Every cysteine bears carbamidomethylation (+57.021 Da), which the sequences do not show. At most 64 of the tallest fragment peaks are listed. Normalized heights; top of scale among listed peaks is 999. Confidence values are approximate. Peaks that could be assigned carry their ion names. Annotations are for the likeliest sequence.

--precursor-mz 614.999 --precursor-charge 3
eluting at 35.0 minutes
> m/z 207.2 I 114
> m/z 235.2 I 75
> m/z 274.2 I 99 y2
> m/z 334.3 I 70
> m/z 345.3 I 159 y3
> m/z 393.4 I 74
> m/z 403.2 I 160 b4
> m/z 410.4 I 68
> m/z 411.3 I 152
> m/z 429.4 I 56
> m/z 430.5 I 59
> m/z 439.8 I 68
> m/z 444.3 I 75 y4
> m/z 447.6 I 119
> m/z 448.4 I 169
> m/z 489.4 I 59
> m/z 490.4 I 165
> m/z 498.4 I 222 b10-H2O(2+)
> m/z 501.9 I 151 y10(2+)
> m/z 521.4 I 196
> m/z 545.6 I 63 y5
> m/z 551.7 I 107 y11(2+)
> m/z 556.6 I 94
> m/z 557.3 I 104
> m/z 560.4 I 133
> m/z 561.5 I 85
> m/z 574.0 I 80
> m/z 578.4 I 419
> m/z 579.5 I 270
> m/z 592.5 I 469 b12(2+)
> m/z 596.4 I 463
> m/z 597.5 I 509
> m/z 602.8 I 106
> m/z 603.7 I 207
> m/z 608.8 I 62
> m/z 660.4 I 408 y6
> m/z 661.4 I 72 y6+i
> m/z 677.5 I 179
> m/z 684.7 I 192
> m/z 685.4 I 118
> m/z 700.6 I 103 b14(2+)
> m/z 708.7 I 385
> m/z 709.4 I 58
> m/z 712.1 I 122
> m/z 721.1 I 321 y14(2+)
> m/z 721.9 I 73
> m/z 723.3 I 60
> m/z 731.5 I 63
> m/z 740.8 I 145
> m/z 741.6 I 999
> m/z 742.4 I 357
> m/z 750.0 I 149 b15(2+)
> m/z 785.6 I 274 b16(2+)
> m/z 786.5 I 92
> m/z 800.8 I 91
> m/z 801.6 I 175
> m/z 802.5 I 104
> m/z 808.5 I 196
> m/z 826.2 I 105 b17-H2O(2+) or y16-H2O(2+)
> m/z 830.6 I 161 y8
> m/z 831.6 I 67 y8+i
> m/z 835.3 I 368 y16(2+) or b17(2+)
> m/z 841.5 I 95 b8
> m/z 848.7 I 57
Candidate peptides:
  SSEVPEIVTAGLDTVAVR (99%)
Molecular formula: C79H135N21O29
Monoisotopic mass: 1841.9735 Da
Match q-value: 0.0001
Measured neutral mass: 1841.975 Da

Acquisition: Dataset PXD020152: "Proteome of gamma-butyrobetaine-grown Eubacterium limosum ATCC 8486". Source organism: Eubacterium limosum. Conditions of this sample: strain: ATCC 8486; genome: CP019962.1; material: cells; treatment: gamma-butyrobetaine as growth substrate; dose: 50 mM; medium: defined anaerobic low salt medium. Protein cleavage by trypsin. Instrument | Orbitrap Fusion. Expect fragment mass errors of up to 0.5 m/z.